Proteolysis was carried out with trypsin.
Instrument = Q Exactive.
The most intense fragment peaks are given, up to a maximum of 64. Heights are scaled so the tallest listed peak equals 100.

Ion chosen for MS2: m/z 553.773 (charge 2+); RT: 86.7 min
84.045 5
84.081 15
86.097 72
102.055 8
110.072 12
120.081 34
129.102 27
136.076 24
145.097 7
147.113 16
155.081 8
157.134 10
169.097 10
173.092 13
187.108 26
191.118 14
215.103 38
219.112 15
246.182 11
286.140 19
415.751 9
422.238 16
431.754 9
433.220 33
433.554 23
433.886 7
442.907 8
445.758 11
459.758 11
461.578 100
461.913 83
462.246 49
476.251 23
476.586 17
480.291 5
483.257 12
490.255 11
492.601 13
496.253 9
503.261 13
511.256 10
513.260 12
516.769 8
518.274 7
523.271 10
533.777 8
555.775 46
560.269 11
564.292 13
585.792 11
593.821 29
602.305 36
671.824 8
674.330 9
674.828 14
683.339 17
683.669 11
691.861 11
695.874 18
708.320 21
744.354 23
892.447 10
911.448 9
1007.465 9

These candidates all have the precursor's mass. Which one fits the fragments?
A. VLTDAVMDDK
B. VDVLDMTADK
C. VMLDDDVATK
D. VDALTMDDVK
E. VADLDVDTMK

D, VDALTMDDVK. The matched b and y ions number 2 for A, 4 for B, 2 for C, 7 for D and 4 for E.

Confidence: near certain
Fragment matches: imm(K-NH3) at 84.081 | imm(L/I) at 86.097 | y1-H2O at 129.102 | y1 at 147.113 | a2 at 187.108 | b2 at 215.103 | y2 at 246.182 | b3 at 286.140 | y6 at 708.320 | y8 at 892.447 | y9 at 1007.465